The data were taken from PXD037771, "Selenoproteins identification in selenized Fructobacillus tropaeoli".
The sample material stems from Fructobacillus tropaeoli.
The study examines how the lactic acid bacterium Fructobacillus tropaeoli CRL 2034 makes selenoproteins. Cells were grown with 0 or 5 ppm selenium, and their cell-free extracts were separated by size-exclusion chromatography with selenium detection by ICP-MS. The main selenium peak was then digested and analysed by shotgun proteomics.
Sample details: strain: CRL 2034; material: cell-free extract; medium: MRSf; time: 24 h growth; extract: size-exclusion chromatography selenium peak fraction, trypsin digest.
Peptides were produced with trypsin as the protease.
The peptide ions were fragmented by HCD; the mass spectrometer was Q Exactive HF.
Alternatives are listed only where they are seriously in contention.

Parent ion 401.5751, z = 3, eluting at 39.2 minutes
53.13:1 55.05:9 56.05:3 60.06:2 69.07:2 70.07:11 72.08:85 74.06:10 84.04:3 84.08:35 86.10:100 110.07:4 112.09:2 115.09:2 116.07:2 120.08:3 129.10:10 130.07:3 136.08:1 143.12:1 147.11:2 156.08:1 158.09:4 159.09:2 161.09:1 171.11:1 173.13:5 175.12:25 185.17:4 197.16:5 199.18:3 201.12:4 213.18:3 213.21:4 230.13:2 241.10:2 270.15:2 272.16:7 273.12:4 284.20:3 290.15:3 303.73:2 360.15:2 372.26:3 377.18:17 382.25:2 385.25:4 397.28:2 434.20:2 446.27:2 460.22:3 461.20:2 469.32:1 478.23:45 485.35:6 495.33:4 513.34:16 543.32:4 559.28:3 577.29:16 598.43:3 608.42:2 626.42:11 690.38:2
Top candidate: KTGILLVTSDR (99%)
Mods: none
Molecular formula: C52H95N15O17
Error: +0.4 ppm
Share of listed intensity explained: 81%
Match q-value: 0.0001
Protein's organism: Fructobacillus tropaeoli
Precursor neutral mass: 1201.703 Da
Order not shown by the fragments: K1-L5
Peak labels: 175.12 = y1, 290.15 = y2, 377.18 = y3, 478.23 = y4, 577.29 = y5, 690.38 = y6, 513.34 = b5, 626.42 = b6, 158.09 = y1-NH3, 273.12 = y2-NH3, 360.15 = y3-NH3, 460.22 = y4-H2O, 461.20 = y4-NH3, 559.28 = y5-H2O, 270.15 = b3-NH3, 382.25 = b4-H2O, 495.33 = b5-H2O, 608.42 = b6-H2O, 485.35 = a5, 598.43 = a6, 143.12 = internal GI-CO, 171.11 = internal GI, 173.13 = internal VT-CO, 201.12 = internal VT, 272.16 = internal TGI, 284.20 = internal GIL, 385.25 = internal TGIL, 397.28 = internal GILL, 72.08 = immonium V, 74.06 = immonium T, 84.08 = immonium K-NH3, 86.10 = immonium L/I, 112.09 = immonium R-NH3